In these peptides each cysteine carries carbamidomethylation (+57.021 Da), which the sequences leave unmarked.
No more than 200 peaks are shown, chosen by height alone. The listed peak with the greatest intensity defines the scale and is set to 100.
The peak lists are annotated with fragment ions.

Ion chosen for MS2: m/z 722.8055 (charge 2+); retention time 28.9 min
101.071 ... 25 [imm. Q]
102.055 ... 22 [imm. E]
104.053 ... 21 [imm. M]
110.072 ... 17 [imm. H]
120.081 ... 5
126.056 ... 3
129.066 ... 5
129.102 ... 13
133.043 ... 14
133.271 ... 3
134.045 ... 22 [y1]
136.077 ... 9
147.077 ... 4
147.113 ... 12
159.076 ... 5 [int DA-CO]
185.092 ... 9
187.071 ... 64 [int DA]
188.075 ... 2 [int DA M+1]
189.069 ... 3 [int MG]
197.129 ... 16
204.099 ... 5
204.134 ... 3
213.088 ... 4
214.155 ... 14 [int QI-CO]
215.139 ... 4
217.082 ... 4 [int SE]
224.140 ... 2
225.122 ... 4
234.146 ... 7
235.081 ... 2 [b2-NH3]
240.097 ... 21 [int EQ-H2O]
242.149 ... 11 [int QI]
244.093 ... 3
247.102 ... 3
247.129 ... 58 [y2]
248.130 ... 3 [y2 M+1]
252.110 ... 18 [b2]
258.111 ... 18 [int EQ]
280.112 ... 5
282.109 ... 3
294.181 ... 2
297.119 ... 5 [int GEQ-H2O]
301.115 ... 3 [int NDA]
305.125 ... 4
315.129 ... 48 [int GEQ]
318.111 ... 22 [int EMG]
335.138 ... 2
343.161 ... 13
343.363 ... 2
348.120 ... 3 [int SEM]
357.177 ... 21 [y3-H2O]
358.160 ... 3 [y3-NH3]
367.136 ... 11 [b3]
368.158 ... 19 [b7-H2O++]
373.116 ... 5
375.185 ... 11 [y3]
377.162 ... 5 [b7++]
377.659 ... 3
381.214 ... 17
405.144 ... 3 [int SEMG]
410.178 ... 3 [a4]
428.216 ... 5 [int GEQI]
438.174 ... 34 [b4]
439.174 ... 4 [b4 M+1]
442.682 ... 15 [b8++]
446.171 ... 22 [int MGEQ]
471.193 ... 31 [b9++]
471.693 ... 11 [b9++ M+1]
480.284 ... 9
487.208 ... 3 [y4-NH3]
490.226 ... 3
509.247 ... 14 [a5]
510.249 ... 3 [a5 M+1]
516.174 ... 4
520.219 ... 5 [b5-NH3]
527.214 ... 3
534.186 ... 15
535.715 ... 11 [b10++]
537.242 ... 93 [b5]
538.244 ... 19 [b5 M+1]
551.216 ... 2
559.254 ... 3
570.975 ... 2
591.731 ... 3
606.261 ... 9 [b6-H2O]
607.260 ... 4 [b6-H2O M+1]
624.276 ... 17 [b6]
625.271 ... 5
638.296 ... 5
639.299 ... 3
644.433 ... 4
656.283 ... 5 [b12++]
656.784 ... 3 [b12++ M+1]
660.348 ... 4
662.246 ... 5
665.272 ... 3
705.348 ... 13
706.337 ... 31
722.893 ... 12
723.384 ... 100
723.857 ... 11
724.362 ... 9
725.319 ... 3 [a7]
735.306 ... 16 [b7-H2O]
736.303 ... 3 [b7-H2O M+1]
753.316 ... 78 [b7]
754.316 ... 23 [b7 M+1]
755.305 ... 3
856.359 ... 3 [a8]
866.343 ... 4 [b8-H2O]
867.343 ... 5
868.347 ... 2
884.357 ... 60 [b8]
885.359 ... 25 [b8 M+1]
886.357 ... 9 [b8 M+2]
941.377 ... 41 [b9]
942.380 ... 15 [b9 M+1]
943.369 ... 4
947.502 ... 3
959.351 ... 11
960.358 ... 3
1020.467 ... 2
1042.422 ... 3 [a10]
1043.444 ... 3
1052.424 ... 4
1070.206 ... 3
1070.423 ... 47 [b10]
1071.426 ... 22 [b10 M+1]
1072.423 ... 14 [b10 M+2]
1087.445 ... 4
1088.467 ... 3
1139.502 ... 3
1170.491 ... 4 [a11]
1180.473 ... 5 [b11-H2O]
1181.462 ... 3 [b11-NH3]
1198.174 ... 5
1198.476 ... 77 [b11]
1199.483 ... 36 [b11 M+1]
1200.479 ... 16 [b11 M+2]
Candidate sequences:
* HNDAVSEMGEQID: 99%
Mods: none; Chemical formula: C57H89N17O25S; Error: +2.0 ppm; Intensity explained: 73%; Bond coverage: 11 of 12; Termini: one end was not made by the enzyme

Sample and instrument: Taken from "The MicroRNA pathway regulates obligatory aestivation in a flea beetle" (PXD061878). Source organism: Psylliodes chrysocephalus. Sample details: material: whole body, adult females (pool of 4). Proteolytic enzyme: trypsin. Acquired on Q Exactive with HCD.